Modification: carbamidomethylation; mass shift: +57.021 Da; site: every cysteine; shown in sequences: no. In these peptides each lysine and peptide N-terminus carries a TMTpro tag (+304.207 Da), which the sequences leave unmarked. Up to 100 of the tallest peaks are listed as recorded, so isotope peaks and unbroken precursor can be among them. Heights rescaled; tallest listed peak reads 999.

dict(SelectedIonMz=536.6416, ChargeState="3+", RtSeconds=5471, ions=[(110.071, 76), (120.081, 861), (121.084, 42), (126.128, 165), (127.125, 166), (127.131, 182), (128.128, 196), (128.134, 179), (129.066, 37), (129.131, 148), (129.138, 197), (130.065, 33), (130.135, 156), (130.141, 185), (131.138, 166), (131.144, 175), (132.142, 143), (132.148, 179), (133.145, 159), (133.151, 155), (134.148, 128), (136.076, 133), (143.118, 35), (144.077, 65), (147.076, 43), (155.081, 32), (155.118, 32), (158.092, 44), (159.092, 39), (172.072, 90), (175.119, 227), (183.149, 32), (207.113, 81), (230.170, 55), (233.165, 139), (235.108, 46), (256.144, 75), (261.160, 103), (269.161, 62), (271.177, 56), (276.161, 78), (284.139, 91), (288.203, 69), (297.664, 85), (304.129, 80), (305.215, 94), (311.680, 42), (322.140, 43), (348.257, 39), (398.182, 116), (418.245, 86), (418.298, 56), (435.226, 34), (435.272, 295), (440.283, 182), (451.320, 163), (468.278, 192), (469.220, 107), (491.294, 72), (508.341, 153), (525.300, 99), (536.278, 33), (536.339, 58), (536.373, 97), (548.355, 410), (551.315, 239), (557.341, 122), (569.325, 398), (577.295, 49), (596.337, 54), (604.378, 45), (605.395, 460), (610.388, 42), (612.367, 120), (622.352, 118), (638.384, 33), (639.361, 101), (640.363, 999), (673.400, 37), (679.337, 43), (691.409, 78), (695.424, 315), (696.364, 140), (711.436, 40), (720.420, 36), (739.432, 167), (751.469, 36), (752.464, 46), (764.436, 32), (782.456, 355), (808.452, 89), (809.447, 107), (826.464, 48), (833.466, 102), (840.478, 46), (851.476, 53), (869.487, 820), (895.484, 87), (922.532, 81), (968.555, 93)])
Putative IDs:
#1 YTAVSSFIFLR | 99%
Modified residues: only the fixed ones
Monoisotopic mass: 1606.9044 Da
Mass error: -0.9 ppm
Cleavages seen: 10 of 10
Protein: Ras GTPase-activating protein 3 (Rasa3, Q9QYJ2)
Neutral mass: 1606.903 Da
Residues whose order the peaks leave open: none
Fragment matches:
175.119 → y1
288.203 → y2
435.272 → y3
548.355 → y4
695.424 → y5
782.456 → y6
869.487 → y7
968.555 → y8
468.278 → b1
569.325 → b2
640.363 → b3
739.432 → b4
826.464 → b5
158.092 → y1-NH3
271.177 → y2-NH3
418.245 → y3-NH3
851.476 → y7-H2O
551.315 → b2-H2O
622.352 → b3-H2O
808.452 → b5-H2O
895.484 → b6-H2O
440.283 → a1
612.367 → a3
711.436 → a4
207.113 → SF-CO internal
233.165 → FI-CO internal
235.108 → SF internal
261.160 → FI internal
304.129 → SSF-H2O internal
322.140 → SSF internal
435.226 → SSFI internal
120.081 → imm(F)
136.076 → imm(Y)
305.215 → whole tag
126.128 → reporter ion
127.125 → reporter ion
127.131 → reporter ion
128.128 → reporter ion
128.134 → reporter ion
129.131 → reporter ion
129.138 → reporter ion
130.135 → reporter ion
130.141 → reporter ion
131.138 → reporter ion
131.144 → reporter ion
132.142 → reporter ion
132.148 → reporter ion
133.145 → reporter ion
133.151 → reporter ion
134.148 → reporter ion
121.084 → imm(F) isotope

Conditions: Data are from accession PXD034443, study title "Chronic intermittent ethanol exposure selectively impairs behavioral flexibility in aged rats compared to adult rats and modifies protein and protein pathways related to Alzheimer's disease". The sample material stems from Rattus norvegicus. Conditions of this sample: material: hippocampus; time: young adult (8 weeks old at start); tmt mix: ethanol gavage and water gavage rats; fraction: 23. The digest was prepared with trypsin. Instrument: Q Exactive HF.